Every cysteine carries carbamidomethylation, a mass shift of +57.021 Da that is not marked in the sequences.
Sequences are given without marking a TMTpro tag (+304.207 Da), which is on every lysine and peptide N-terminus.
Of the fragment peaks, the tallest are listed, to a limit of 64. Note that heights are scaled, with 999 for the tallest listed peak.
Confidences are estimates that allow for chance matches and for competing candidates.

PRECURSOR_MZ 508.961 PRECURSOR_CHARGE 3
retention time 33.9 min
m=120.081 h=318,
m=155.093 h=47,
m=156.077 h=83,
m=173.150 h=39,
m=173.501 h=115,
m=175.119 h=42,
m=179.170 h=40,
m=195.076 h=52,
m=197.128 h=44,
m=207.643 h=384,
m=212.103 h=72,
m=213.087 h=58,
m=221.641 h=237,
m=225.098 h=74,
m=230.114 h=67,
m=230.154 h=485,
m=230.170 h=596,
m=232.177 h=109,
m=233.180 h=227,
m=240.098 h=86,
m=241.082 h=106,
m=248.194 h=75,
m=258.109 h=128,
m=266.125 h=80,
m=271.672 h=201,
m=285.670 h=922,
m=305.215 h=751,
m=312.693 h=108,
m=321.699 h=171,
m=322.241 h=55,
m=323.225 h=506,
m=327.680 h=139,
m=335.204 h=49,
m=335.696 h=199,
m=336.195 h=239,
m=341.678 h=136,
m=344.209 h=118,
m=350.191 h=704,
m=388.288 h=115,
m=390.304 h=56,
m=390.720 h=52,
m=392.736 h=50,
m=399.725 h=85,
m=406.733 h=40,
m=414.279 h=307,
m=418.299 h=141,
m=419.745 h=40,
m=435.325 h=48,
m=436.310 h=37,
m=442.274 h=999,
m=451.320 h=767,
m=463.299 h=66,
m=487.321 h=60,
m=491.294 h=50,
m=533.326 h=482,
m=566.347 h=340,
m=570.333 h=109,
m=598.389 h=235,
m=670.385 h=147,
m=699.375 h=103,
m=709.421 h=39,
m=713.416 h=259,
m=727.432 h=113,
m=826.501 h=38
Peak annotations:
y1	451.320
y2	566.347
y3	713.416
y4	826.501
b1	442.274
b1^2+	221.641
b2	570.333
b2^2+	285.670
b3	699.375
b3^2+	350.191
b4^2+	406.733
b3-NH3^2+	341.678
a1	414.279
internal-QE-CO	230.114
internal-QE-H2O	240.098
internal-QE	258.109
imm F	120.081
tag ion	305.215
Suggested sequence: HQEIFDK - 0.95
Modified residues: only the fixed ones | Intensity explained: 50% | Source protein: Dedicator of cyto-kinesis 1 (Dock1, A0ABK0LYE1) | Location: 1727-1733 | Organism: Rattus norvegicus

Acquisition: The sample under study is from Rattus norvegicus. The proteins underwent trypsin digestion. Mass spectrometer Orbitrap Fusion, fragmentation HCD.